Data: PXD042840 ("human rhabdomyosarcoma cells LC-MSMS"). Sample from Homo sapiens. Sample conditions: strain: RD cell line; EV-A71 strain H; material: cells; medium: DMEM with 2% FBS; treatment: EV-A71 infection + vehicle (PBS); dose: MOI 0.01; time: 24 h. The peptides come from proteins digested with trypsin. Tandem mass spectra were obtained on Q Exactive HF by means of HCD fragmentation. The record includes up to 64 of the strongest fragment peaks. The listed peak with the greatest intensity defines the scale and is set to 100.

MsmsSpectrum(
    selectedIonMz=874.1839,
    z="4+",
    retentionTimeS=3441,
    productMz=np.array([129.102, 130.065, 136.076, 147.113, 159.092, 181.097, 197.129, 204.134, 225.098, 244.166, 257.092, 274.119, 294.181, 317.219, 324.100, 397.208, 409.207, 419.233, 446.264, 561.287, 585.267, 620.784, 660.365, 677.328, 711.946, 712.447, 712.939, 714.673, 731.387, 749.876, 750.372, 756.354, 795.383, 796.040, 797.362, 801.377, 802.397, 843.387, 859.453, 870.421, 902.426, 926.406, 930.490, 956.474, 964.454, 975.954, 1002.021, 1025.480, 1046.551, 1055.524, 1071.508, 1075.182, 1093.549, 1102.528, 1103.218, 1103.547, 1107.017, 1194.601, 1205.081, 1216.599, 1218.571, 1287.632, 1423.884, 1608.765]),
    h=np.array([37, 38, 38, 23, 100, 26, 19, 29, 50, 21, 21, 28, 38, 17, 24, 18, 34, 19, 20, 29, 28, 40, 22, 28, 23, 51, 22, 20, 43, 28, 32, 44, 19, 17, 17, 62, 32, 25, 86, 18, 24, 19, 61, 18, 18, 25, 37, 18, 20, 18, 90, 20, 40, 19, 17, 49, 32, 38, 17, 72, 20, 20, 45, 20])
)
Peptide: WSGPLSLQEVDEQPQHPLHVTYAGAAVDELGK plus a sodium ion in place of a proton (+21.982 Da), site not determined
Estimated confidence: 40%
Assigned peaks: y1-H2O 129.10, immonium Y 136.08, y1 147.11, immonium W 159.09, y2 204.13, b2 274.12, y3 317.22, y4 446.26, y5 561.29, y7 731.39, y9 859.45, y10 930.49, b17++ 975.95, y19++ 1002.02, y11 1093.55, b10-NH3 1102.53, y31+++ 1103.22, y31+++ isotope 1103.55, y12 1194.60